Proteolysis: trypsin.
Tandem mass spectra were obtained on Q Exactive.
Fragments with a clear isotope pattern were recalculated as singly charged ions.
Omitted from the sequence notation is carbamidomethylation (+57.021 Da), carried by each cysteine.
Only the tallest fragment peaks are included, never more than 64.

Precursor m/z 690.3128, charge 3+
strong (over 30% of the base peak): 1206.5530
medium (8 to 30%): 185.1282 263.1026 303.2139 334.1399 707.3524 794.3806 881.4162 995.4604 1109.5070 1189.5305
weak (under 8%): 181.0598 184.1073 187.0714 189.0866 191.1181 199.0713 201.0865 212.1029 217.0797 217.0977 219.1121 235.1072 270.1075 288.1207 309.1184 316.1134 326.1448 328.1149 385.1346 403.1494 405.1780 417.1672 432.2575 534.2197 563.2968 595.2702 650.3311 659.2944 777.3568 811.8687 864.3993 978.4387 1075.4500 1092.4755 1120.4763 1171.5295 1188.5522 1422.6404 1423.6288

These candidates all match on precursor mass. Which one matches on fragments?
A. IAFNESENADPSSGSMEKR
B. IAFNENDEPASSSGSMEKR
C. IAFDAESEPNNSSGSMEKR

Option C. Matched ions (b and y): 9 for A, 9 for B and 14 for C.

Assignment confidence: secure
Fragment ions:
m/z 184.1073: int PN-28
m/z 185.1282: b(2)
m/z 187.0714: int DA
m/z 191.1181: int AF-28
m/z 201.0865: int AE
m/z 212.1029: int PN
m/z 219.1121: int AF
m/z 235.1072: int FD-28
m/z 263.1026: int FD
m/z 270.1075: int AES-18
m/z 288.1207: int AES
m/z 303.2139: y(2)
m/z 316.1134: int DAE
m/z 326.1448: int PNN
m/z 334.1399: int AFD
m/z 403.1494: int DAES
m/z 405.1780: int AFDA
m/z 432.2575: y(3)
m/z 563.2968: y(4)
m/z 595.2702: y(11)-17^2+
m/z 650.3311: y(5)
m/z 659.2944: y(12)-18^2+
m/z 707.3524: y(6)
m/z 777.3568: y(7)-17
m/z 794.3806: y(7)
m/z 811.8687: y(15)^2+
m/z 864.3993: y(8)-17
m/z 881.4162: y(8)
m/z 978.4387: y(18)^2+
m/z 995.4604: y(9)
m/z 1092.4755: y(10)-17
m/z 1109.5070: y(10)
m/z 1188.5522: y(11)-18
m/z 1189.5305: y(11)-17
m/z 1206.5530: y(11)
m/z 1422.6404: y(13)